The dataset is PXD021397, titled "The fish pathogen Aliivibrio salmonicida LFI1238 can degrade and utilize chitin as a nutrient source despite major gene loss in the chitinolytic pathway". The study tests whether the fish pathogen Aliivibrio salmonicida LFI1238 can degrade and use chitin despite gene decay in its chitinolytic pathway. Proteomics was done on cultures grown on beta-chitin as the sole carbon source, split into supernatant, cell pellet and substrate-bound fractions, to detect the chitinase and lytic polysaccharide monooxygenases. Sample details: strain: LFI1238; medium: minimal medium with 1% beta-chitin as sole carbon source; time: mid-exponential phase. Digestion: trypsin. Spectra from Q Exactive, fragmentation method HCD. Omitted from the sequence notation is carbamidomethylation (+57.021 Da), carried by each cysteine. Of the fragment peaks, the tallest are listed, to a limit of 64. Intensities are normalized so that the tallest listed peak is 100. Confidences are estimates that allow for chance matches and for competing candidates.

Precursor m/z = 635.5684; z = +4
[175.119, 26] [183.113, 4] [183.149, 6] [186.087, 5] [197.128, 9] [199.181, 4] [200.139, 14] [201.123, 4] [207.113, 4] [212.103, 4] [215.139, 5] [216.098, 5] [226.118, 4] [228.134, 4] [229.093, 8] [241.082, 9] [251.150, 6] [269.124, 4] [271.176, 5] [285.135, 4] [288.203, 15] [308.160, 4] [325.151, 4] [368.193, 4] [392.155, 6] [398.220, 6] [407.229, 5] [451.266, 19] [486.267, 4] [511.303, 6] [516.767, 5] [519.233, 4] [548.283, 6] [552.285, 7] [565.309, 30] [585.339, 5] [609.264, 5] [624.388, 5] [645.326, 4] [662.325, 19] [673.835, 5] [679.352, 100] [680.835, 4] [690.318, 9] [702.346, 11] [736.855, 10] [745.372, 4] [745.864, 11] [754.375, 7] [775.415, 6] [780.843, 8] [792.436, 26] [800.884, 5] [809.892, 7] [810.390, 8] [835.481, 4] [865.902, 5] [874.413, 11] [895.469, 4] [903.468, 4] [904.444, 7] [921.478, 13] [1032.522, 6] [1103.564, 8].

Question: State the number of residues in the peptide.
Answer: It contains 22 residues.

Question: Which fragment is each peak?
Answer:
175.119 → y1
183.113 → b2-NH3
186.087 → int. GQ
200.139 → b2
201.123 → int. TV
216.098 → int. SQ
228.134 → int. IN
229.093 → int. NN
271.176 → y2-NH3
285.135 → int. FH
288.203 → y2
368.193 → b4-NH3
392.155 → int. NNY
451.266 → y3
486.267 → b5
516.767 → b9++
519.233 → int. YFHA
548.283 → y4-NH3
552.285 → b10++
565.309 → y4
585.339 → b6
645.326 → b11++
662.325 → y5-NH3
673.835 → b12++
679.352 → y5
702.346 → b13++
736.855 → b14-H2O++
745.864 → b14++
775.415 → y6-NH3
792.436 → y6
800.884 → b15-H2O++
809.892 → b15++
810.390 → b15++ M+1
865.902 → b16-NH3++
874.413 → b16++
895.469 → b8
903.468 → y7-H2O
904.444 → y7-NH3
921.478 → y7
1032.522 → b9
1103.564 → b10

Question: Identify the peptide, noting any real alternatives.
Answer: AKGQTVYFHAWGGSQEINNYLR 99%

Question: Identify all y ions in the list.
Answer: y1, y2, y3, y4, y5, y6 and y7.

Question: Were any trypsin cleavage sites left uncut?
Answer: The sequence shows 1: after K2.

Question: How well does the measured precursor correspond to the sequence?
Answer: Against the calculated m/z of 635.5674, the error is +1.6 ppm.